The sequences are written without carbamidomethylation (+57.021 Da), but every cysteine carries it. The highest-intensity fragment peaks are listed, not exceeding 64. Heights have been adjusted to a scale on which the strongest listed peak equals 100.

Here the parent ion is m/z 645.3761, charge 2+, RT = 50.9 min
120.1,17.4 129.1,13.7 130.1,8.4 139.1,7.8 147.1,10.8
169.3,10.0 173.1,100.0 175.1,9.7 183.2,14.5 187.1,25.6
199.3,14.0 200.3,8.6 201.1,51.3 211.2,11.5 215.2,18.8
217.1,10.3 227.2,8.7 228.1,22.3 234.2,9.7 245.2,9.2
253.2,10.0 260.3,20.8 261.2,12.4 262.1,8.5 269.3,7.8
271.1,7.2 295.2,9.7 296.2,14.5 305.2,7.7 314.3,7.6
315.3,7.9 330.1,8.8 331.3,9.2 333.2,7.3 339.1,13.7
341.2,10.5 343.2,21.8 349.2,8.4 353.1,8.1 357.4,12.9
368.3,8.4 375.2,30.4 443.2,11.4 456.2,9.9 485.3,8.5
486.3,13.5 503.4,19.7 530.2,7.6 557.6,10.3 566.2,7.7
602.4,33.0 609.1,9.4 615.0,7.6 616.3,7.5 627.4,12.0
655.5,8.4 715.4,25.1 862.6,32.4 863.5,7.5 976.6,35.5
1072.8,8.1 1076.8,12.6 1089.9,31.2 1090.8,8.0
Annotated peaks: y1 = 147.1, y2 = 260.3, y3 = 375.2, y4 = 503.4, y5 = 602.4, y6 = 715.4, y7 = 862.6, y8 = 976.6, y9 = 1089.9, b2 = 201.1, b3 = 314.3, y1-18 = 129.1, y4-18 = 485.3, y4-17 = 486.3, b2-18 = 183.2, b3-18 = 296.2, a2 = 173.1, Imm-F = 120.1, y7 isotope = 863.5, y9 isotope = 1090.8
Candidates:
- SILNFIVQDIK (confident, 99%)
Modified residues: none
Calculated monoisotopic mass: 1288.7391 Da
Share of listed intensity explained: 51%
Backbone bonds with an ion: 9 of 10
Protein match: Serine acetyltransferase (cysE, P57162)
Protein positions: 76-86
Neutral mass: 1288.738 Da

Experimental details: The analysed material came from Buchnera aphidicola str. APS (Acyrthosiphon pisum). Experimental condition: strain: APS (symbiont of Acyrthosiphon pisum); material: Buchnera cells isolated from pea aphids; host: Acyrthosiphon pisum line LSR1, 4th instar. Proteolysis was carried out with trypsin. Data acquired on Orbitrap Fusion. Fragment tolerance: 0.5 m/z.